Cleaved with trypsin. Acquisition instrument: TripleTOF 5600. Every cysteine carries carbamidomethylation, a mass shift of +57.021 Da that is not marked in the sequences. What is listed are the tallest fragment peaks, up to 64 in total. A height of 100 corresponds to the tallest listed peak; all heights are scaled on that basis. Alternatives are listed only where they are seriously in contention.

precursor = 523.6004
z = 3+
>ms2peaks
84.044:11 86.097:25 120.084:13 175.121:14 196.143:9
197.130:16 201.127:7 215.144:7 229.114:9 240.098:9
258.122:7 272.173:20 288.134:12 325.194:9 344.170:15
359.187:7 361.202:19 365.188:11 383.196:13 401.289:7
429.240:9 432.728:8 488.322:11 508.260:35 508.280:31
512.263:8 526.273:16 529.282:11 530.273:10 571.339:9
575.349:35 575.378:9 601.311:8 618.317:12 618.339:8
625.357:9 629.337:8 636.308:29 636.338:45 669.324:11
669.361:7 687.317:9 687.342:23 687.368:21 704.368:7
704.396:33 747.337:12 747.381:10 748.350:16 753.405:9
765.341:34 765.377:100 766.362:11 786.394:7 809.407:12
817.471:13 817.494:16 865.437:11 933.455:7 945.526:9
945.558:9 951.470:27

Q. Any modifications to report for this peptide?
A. No, nothing to report.

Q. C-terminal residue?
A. R (arginine).

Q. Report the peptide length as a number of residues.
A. Residue count: 13.

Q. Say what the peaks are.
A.
m/z 175.121: y1
m/z 361.202: y2
m/z 508.260: y3
m/z 636.338: y4
m/z 765.377: y5
m/z 432.728: y6²⁺
m/z 951.470: y7
m/z 618.317: b6
m/z 933.455: b9
m/z 344.170: y2-NH3
m/z 748.350: y5-NH3
m/z 383.196: b4-NH3
m/z 529.282: b5-H2O
m/z 530.273: b5-NH3
m/z 601.311: b6-NH3
m/z 687.342: b7-H2O
m/z 84.044: imm. E-H2O
m/z 86.097: imm. L/I
m/z 120.084: imm. F

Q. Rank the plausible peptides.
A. QIGTFASVEQFWR
Certainty: confident